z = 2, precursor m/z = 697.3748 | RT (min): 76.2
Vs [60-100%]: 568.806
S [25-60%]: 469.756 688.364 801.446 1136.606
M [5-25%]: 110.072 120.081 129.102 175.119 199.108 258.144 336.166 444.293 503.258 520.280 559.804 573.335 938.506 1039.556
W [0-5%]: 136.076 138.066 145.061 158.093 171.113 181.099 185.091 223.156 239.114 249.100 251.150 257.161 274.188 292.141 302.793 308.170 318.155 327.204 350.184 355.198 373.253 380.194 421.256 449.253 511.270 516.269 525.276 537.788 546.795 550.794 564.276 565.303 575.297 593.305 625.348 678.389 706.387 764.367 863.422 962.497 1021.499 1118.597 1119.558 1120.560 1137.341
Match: SGIPTHLDEAVVR, 99%
Modified residues: none; Chemical formula: C60H100N18O20; Calculated mass: 1392.7361 Da; Intensity explained: 85%; Bonds covered: 11 of 12; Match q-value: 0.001; Species: Mus musculus
Assigned peaks: 175.12 y1; 274.19 y2; 373.25 y3; 444.29 y4; 573.34 y5; 688.36 y6; 801.45 y7; 938.51 y8; 469.76 y8²⁺; 1039.56 y9; 520.28 y9²⁺; 1136.61 y10; 568.81 y10²⁺; 625.35 y11²⁺; 145.06 b2; 258.14 b3; 355.20 b4; 593.31 b6; 706.39 b7; 1021.50 b10; 1120.56 b11; 158.09 y1-NH3; 257.16 y2-NH3; 511.27 y9-H2O²⁺; 1118.60 y10-H2O; 559.80 y10-H2O²⁺; 575.30 b6-H2O; 327.20 a4; 678.39 a7; 171.11 internal GI; 181.10 internal PT-H2O; 199.11 internal PT; 223.16 internal HL-CO; 239.11 internal TH; 251.15 internal HL; 318.16 internal PTH-H2O; 336.17 internal PTH; 449.25 internal IPTH; 564.28 internal PTHLD; 110.07 immonium H

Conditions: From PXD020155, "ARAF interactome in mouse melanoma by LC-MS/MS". Source organism: Mus musculus. Digestion of the proteins employed trypsin. Spectra were acquired by HCD fragmentation; the instrument was Q Exactive HF-X.